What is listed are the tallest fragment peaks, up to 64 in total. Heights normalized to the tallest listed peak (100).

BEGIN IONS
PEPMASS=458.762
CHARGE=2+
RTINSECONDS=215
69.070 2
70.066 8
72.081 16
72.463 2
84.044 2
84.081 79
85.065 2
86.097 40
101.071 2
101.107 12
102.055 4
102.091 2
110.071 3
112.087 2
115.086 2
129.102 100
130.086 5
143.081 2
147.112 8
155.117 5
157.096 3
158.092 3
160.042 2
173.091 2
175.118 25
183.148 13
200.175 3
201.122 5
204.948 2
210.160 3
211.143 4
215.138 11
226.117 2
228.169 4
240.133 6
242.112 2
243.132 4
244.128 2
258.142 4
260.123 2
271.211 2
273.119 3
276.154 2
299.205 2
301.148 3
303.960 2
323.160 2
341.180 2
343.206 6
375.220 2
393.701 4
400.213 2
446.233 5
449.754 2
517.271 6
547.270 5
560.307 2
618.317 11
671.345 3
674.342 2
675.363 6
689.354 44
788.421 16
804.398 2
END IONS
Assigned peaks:
immonium K-NH3: 84.08
y7: 689.35
y1: 175.12
y8: 788.42
immonium V: 72.08
a1: 101.11
y6: 618.32
y5: 517.27
y4: 446.23
b2: 228.17
b2-NH3: 211.14
b2-H2O: 210.16
y6-NH3^2+: 301.15
y2-NH3: 273.12
a2: 200.18
y7-H2O: 671.35
y1-NH3: 158.09
immonium R-NH3: 112.09
p-H2O^2+: 449.75
internal-ATA-H2O: 226.12
internal-ATA: 244.13
b3: 299.21
a3: 271.21
Assignment: KVATAGVDR
Confidence: 99%
Bonds covered: 6 of 8
Taxon: Nitrospira moscoviensis
Observed mass: 915.509 Da

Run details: In terms of species, the sample is from Nitrospira moscoviensis. The proteins had been digested by trypsin. Acquisition instrument: Q Exactive.